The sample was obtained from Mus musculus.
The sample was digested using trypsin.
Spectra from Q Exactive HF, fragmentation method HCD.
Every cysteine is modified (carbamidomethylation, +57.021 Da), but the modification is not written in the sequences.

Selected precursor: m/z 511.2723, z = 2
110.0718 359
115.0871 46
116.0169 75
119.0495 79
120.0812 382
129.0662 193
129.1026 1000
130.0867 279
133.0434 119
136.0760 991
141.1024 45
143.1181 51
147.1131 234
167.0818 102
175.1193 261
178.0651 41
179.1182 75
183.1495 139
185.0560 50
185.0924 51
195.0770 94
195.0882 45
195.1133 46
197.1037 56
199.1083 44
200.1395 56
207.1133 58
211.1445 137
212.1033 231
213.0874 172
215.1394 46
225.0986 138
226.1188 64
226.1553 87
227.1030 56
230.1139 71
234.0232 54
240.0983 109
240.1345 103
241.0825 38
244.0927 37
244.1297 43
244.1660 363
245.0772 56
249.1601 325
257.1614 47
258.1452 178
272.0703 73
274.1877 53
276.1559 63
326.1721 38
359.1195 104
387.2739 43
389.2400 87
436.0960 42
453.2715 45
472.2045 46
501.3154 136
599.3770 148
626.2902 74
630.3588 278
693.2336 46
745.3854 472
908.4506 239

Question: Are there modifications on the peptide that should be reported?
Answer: No modification to report.

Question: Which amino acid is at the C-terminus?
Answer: R, arginine.

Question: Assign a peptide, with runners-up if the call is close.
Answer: LYDENIVR 0.99

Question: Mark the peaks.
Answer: [(136.0760, "immonium Y"), (175.1193, "y1"), (249.1601, "a2"), (257.1614, "y2-NH3"), (274.1877, "y2"), (359.1195, "DEN internal"), (387.2739, "y3"), (472.2045, "DENI internal"), (501.3154, "y4"), (630.3588, "y5"), (745.3854, "y6"), (908.4506, "y7")]

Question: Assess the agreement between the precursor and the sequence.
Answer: m/z (calc) = 511.2693; error = +5.9 ppm.

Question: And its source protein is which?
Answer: Cilia- and flagella-associated protein 300 (Cfap300, Q8CC70), residues 114 to 121.

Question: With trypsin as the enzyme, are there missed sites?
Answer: Zero missed sites.